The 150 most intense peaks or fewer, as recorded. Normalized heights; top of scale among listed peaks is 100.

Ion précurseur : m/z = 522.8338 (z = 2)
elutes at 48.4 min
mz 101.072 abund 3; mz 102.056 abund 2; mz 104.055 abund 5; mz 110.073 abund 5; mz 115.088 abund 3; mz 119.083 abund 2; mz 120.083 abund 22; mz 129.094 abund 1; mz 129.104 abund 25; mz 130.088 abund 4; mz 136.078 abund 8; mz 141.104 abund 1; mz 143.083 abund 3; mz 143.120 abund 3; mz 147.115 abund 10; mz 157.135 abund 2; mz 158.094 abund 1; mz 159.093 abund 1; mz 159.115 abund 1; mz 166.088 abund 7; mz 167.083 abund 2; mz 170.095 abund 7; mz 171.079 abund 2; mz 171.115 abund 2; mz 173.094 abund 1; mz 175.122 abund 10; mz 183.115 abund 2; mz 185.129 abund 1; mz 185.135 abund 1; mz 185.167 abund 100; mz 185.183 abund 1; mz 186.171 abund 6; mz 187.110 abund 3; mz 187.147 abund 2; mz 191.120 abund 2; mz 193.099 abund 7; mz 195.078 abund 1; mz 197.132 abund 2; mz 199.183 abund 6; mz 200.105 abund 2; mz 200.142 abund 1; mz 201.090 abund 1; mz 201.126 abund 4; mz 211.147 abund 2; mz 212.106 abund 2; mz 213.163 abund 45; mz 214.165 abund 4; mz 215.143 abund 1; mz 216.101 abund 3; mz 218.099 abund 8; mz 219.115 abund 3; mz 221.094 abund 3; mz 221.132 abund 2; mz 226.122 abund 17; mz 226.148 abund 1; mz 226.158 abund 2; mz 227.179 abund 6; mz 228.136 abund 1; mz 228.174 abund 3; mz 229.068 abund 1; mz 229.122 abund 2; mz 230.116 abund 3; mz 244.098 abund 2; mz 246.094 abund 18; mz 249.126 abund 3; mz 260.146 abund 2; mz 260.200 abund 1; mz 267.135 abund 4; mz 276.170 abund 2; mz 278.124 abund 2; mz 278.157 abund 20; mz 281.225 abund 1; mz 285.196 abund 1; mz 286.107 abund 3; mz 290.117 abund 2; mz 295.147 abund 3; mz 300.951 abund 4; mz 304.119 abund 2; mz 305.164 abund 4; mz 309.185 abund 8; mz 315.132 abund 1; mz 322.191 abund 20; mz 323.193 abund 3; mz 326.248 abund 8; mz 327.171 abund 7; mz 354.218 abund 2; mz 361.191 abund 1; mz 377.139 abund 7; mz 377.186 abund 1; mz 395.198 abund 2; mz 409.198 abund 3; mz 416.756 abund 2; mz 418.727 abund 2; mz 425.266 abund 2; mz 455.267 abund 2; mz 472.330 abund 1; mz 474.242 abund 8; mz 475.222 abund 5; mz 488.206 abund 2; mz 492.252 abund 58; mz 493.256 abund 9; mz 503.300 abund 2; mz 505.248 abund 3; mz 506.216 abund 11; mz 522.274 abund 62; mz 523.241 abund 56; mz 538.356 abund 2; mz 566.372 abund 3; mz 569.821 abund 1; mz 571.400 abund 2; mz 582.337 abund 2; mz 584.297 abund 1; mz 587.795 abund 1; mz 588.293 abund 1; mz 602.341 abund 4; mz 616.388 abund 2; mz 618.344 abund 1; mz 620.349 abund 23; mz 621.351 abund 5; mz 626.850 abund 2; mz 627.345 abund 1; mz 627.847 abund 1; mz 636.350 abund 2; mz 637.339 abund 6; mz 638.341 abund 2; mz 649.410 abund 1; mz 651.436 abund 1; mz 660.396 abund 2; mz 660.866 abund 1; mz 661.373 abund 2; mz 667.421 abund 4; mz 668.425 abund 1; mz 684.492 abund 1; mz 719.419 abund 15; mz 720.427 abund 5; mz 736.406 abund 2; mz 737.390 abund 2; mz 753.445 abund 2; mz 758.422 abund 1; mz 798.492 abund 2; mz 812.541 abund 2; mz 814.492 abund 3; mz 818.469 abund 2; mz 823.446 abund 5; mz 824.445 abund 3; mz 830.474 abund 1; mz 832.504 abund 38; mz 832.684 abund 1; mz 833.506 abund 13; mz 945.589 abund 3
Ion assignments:
  166.088 y1 +F
  267.135 y2 +T
  395.198 y3 +Q
  492.252 y4 +P
  620.349 y5 +K
  719.419 y6 +V
  832.504 y7 +L
  416.756 y7^2+
  945.589 y8 +I
  213.163 b2 +VI
  326.248 b3 +L
  249.126 y2-18
  377.186 y3-18
  474.242 y4-18
  475.222 y4-17
  602.341 y5-18
  814.492 y7-18
  185.167 a2
  199.183 int. IL-28
  212.106 int. QT-18
  226.122 int. PQ
  226.158 int. KP
  227.179 int. IL
  228.174 int. VK
  230.116 int. QT
  327.171 int. PQT
  354.218 int. KPQ
  455.267 int. KPQT
  101.072 imm. Q
  120.083 imm. F
  186.171 a2 13C
  214.165 b2 13C
  493.256 y4 13C
  621.351 y5 13C
  720.427 y6 13C
  833.506 y7 13C
Call: VILVKPQTF
Match probability: 98%
PTMs: none
Precursor mass error: +14.5 ppm
Explained intensity: 48%
Backbone bonds with an ion: 8 of 8
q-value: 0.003
Measured neutral mass: 1043.653 Da
Residues whose order the peaks leave open: none

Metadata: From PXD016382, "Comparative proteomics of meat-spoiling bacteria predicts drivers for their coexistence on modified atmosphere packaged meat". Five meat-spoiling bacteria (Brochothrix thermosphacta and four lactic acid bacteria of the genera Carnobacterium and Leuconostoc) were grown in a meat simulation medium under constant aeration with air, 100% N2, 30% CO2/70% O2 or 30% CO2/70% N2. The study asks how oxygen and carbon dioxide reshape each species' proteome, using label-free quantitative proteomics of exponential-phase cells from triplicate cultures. Experimental condition: material: bacterial cells; medium: meat simulation medium; time: exponential growth phase. The protein sample was treated with trypsin for digestion. Fragmentation by HCD; spectra measured on Q Exactive HF-X.